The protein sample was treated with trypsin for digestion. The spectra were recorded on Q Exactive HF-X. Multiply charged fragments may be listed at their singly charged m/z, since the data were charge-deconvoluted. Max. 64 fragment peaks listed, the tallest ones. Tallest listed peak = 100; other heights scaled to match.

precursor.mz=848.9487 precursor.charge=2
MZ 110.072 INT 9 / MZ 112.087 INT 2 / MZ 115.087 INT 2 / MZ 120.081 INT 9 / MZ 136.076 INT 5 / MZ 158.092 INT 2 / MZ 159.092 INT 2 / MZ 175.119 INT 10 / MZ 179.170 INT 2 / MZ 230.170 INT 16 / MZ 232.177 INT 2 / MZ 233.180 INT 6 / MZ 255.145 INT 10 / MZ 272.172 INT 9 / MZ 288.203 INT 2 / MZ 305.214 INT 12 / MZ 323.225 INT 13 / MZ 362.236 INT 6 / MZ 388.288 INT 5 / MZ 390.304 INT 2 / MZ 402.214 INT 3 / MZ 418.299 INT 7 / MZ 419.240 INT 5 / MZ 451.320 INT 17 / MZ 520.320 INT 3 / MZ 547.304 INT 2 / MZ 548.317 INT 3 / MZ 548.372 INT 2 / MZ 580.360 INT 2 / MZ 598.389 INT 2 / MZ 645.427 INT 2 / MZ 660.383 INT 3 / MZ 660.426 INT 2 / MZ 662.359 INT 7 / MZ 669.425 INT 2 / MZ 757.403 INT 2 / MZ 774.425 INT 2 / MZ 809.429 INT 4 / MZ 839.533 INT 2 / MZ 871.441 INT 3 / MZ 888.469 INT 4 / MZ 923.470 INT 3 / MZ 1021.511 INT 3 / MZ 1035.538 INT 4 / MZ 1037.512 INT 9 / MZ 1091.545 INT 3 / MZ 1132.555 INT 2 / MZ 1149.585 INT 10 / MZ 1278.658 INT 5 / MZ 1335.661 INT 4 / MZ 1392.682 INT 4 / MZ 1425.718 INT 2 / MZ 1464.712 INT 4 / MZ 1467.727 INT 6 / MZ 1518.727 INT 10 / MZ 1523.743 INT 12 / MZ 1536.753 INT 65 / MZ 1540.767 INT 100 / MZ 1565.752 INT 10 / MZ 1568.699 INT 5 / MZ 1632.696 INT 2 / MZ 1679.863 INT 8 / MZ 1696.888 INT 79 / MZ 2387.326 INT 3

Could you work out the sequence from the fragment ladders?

Converting the precursor at m/z 848.9487 (2+) to neutral mass gives 1695.883 Da.

Beginning at water plus a proton (19.018), read the y ions from the C-terminus:
y1 175.119: +156.101 = R
y2 272.172: +97.053 = P
y3 419.240: +147.068 = F
y4 547.304: +128.064 = Q
y5 660.383: +113.079 = L/I
y6 774.425: +114.042 = N
y7 888.469: +114.044 = N
y8 1035.538: +147.069 = F
y9 1149.585: +114.047 = N
y10 1335.661: +186.076 = W
Beyond the last y ion, up to the whole peptide (MH+): 361.23 = G with the terminal +304.21

b ladder as read from the N-terminus, with a proton (1.007) as the base:
b1 362.236: +361.229 = G with the terminal +304.21
b2 548.317: +186.081 = W
b3 662.359: +114.042 = N
b4 809.429: +147.070 = F
b5 923.470: +114.041 = N
b6 1037.512: +114.042 = N
b8 1278.658: +241.146 = tentatively L/I + Q, order unknown
b9 1425.718: +147.060 = F
Last b ion to whole peptide (MH+, less water): 253.16 = tentatively P + R, order unknown

The matched sequence, [TMTpro]-GWNFNNLQFPR, has a theoretical mass of 1695.881 Da. These steps cannot tell L from I.

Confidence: 99%
Peak annotations: 112.087 imm. R-NH3; 120.081 imm. F; 158.092 y1-NH3; 159.092 imm. W; 175.119 y1; 255.145 y2-NH3; 272.172 y2; 305.214 cleaved tag; 362.236 b1; 402.214 y3-NH3; 419.240 y3; 520.320 a2; 547.304 y4; 548.317 b2; 660.383 y5; 662.359 b3; 757.403 y6-NH3; 774.425 y6; 809.429 b4; 871.441 y7-NH3; 888.469 y7; 923.470 b5; 1035.538 y8; 1037.512 b6; 1132.555 y9-NH3; 1149.585 y9; 1278.658 b8; 1335.661 y10; 1425.718 b9; 1696.888 parent